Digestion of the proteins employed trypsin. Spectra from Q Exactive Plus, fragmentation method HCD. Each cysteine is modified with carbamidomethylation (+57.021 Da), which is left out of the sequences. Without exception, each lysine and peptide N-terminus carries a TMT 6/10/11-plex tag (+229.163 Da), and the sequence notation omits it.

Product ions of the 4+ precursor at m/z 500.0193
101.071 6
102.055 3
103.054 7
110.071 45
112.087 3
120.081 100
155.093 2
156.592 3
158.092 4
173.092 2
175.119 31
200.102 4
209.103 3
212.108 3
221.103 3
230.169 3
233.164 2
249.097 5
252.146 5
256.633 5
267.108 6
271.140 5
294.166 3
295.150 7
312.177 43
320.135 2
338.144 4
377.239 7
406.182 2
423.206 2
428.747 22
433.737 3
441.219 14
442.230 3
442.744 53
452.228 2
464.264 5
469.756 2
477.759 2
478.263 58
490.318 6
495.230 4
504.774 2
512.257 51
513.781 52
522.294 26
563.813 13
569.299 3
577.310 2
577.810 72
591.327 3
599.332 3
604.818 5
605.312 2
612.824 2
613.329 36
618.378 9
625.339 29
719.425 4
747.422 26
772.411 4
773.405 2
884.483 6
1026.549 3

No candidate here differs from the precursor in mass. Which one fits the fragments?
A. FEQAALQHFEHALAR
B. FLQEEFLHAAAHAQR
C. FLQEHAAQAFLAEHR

C
Ion matches (b and y): 3 for A, 5 for B and 19 for C.

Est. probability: 99%
Fragment assignments:
y1	175.119
y2	312.177
y2^2	156.592
y3	441.219
y4	512.257
y4^2	256.633
y5	625.339
y6	772.411
b1	377.239
b2	490.318
b3	618.378
b4	747.422
b5	884.483
b5^2	442.744
b6^2	478.263
b7	1026.549
b7^2	513.781
b8^2	577.810
b9^2	613.329
y1-17	158.092
y2-18	294.166
y2-17	295.150
y3-18	423.206
y3-18^2	212.108
y4-17	495.230
b5-18^2	433.737
b7-18^2	504.774
b8-17^2	569.299
b9-17^2	604.818
a4	719.425
int AQ	200.102
int HA	209.103
int EH-18	249.097
int EH	267.108
int AAQ	271.140
int EHA-18	320.135
int EHA	338.144
immonium Q	101.071
immonium E	102.055
immonium H	110.071
immonium R-17	112.087
immonium F	120.081
whole tag	230.169